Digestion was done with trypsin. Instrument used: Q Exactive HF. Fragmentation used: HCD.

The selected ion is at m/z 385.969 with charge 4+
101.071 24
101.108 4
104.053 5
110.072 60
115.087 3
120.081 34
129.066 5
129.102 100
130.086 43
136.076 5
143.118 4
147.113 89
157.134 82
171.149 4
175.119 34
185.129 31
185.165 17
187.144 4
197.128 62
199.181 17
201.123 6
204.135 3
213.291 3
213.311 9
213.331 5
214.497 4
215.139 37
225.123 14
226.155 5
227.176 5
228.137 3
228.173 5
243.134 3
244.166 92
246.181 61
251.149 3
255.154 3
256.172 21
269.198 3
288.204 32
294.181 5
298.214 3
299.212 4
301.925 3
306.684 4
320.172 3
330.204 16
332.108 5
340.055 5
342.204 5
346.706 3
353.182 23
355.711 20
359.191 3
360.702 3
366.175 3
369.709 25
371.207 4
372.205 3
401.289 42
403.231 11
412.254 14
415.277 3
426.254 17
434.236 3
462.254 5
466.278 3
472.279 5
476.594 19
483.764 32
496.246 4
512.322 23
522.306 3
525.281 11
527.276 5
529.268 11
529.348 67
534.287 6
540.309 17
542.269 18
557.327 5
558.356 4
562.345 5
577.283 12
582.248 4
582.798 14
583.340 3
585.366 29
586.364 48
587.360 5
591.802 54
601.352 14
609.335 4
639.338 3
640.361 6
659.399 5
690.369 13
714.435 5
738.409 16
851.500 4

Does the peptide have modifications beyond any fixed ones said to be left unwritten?
No, none to report.

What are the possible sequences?
1. LVRLMTHLDTDVK 99%

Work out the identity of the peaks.
129.102 is y1-H2O+, 147.113 is y1+, 246.181 is y2+, 110.072 is immonium H, 130.086 is y1-NH3+, 476.594 is y12+++, 540.309 is b9++, 185.165 is a2+, 426.254 is b7++, 690.369 is y6+, 577.283 is y5+, 462.254 is y4+, 714.435 is b6+, 104.053 is immonium M, 228.173 is y2-H2O+, 332.108 is internal-DTD, 101.108 is immonium K, 851.500 is b7+, 639.338 is b11-H2O++, 366.175 is internal-HLD

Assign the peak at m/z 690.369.
That peak, m/z 690.369, is y6+: the last 6 residues (LDTDVK), charge 1+.

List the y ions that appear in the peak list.
y1, y2, y4, y5, y6 and y12.